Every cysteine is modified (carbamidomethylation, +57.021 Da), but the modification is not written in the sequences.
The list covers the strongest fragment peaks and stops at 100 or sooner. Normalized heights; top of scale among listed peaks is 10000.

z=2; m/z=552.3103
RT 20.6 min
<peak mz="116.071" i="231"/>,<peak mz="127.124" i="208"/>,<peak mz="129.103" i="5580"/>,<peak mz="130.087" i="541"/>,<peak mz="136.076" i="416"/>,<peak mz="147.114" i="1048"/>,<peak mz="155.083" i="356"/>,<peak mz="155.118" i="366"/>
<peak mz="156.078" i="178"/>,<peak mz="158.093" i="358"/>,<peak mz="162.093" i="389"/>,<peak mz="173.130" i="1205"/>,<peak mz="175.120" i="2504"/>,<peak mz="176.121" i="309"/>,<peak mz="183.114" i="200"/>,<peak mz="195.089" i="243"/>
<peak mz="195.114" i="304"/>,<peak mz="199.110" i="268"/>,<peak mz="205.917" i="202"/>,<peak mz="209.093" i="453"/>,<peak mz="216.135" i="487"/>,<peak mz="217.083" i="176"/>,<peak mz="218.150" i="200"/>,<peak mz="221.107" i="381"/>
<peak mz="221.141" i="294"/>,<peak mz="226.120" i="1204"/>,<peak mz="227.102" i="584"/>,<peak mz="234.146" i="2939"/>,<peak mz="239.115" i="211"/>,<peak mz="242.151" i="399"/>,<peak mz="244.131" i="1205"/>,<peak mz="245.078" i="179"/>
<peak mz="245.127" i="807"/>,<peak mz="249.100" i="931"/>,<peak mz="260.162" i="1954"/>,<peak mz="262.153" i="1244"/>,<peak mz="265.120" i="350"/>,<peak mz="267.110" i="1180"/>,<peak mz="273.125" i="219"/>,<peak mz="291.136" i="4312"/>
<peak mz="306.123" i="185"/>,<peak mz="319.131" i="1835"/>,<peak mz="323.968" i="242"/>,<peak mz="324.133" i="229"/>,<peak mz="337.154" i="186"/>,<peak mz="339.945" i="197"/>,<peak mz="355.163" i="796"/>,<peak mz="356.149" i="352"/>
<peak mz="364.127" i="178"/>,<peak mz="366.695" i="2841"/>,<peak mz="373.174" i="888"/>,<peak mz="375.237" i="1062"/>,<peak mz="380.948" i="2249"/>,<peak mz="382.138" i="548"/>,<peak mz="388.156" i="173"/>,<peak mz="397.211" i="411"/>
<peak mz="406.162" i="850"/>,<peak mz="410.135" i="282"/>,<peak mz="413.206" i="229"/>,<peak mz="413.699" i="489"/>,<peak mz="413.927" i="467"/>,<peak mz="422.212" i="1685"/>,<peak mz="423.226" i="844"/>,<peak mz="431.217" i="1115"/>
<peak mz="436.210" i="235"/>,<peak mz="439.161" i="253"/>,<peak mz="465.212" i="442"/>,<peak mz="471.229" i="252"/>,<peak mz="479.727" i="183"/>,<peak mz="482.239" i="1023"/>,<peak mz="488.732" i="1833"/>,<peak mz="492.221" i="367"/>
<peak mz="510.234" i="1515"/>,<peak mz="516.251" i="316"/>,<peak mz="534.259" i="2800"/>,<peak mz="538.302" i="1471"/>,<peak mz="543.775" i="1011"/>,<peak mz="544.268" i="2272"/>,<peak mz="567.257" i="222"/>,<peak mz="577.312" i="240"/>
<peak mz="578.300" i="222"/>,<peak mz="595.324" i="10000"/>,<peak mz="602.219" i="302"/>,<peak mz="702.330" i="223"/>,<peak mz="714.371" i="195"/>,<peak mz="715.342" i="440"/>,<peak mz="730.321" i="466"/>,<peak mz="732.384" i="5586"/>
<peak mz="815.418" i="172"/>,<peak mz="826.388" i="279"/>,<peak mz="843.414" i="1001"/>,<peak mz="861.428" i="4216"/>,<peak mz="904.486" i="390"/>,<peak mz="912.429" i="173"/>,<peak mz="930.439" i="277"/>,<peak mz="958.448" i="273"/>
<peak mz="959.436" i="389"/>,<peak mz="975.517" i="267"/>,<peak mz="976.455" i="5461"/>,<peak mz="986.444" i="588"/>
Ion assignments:
- y1, 147.114
- y2, 218.150
- y9, 904.486
- y10, 975.517
- b5²⁺, 244.131
- y1-H2O, 129.103
- y1-NH3, 130.087
- b2-NH3, 183.114
Interpretation: KAAESAINTAK (confidence 90%)
Calculated mass: 1102.5982 Da | Mass error: +7.1 ppm | Bonds covered: 5 of 10 | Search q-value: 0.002 | Order not shown by the fragments: A3-S5, A6-T9
Probable second peptide in the scan: KDEHGYISR [z=2] - y1 175.120, y2 262.153, b3 373.174, y3 375.237, b4 510.234, y4 538.302, b5 567.257, y5 595.324, b6 730.321, y6 732.384, y7 861.428, b8 930.439, y8 976.455

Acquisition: Sample species: Bombyx mori. Sample conditions: material: whole animal; time: egg, freshly laid (white); stage: egg. Digestion of the proteins employed trypsin. How were the spectra acquired? On Orbitrap Exploris 480, using HCD.